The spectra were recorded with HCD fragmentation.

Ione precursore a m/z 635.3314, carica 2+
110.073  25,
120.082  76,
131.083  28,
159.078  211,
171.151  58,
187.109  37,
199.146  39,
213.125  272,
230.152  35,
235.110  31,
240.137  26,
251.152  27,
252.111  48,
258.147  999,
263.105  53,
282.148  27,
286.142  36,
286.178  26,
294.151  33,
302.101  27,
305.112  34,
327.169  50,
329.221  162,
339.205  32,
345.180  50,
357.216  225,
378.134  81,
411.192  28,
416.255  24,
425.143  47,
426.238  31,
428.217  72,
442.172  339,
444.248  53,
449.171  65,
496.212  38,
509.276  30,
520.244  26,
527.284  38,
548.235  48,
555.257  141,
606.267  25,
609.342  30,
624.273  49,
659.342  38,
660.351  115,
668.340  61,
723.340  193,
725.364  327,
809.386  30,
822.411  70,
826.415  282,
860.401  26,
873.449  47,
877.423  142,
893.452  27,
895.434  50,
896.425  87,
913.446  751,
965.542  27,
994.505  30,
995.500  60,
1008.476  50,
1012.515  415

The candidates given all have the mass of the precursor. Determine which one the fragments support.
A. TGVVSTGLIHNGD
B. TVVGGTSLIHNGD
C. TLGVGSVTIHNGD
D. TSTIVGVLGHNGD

Choice A, TGVVSTGLIHNGD. Series b and y, matched ions: 13 for A, 7 for B, 4 for C and 3 for D.

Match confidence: confident, 99%
Peaks accounted for:
- 110.073: imm H
- 131.083: a2
- 159.078: b2
- 171.151: internal-VV-CO
- 187.109: internal-VS
- 199.146: internal-VV
- 230.152: a3
- 240.137: b3-H2O
- 251.152: internal-IH
- 252.111: internal-HN
- 258.147: b3
- 286.178: internal-VVS
- 305.112: y3
- 329.221: a4
- 339.205: b4-H2O
- 345.180: internal-VSTG
- 357.216: b4
- 416.255: a5
- 425.143: y4-NH3
- 426.238: b5-H2O
- 442.172: y4
- 444.248: b5
- 527.284: b6-H2O
- 555.257: y5
- 668.340: y6
- 725.364: y7
- 809.386: y8-NH3
- 826.415: y8
- 895.434: y9-H2O
- 896.425: y9-NH3
- 913.446: y9
- 965.542: b10
- 994.505: y10-H2O
- 1012.515: y10